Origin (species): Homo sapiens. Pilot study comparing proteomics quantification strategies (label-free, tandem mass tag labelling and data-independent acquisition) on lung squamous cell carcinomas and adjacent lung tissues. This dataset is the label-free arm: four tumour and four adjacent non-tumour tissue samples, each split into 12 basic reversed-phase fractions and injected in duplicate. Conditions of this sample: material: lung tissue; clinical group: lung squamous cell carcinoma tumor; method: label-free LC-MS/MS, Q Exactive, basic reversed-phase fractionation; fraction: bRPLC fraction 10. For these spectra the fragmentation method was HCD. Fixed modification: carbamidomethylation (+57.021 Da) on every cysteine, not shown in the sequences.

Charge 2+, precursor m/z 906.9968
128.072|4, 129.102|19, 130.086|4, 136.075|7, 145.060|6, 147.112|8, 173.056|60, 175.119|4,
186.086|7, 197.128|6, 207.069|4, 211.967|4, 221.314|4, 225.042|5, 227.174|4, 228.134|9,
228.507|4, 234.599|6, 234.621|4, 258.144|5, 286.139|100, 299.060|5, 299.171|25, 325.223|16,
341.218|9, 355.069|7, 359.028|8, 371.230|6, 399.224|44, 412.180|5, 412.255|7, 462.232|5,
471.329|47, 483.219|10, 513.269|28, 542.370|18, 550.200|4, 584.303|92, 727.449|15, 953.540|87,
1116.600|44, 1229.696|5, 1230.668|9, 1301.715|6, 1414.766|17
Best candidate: [+43.0058]-ELINALYPEGQAPVKK - 99%
Modifications: carbamylation on the N-terminus; Molecular formula: C82H133N21O25; Theoretical neutral mass: 1811.9781 Da; Precursor error: +0.5 ppm; Matched intensity: 90%; Bonds covered: 11 of 15; Species: Homo sapiens; Observed mass: 1811.979 Da; Stretches of unproven order: P8-E9, G10-Q11, P13-K15
Fragment matches:
* 147.112 = y1 +K
* 471.329 = y4 +PVK
* 542.370 = y5 +A
* 727.449 = y7 +GQ
* 953.540 = y9 +PE
* 1116.600 = y10 +Y
* 1229.696 = y11 +L
* 1414.766 = y13 +NA
* 173.056 = b1 +[+43.0058]-E
* 286.139 = b2 +L
* 399.224 = b3 +I
* 513.269 = b4 +N
* 584.303 = b5 +A
* 129.102 = y1-H2O
* 130.086 = y1-NH3
* 145.060 = a1
* 258.144 = a2
* 371.230 = a3
* 186.086 = int(NA)
* 197.128 = int(PV)
* 227.174 = int(LI)
* 228.134 = int(IN)
* 299.171 = int(INA)
* 325.223 = int(PVK)
* 341.218 = int(LIN)
* 412.180 = int(PEGQ)
* 412.255 = int(LINA)
* 462.232 = int(NALY)
* 483.219 = int(PEGQA)
* 136.075 = Y immonium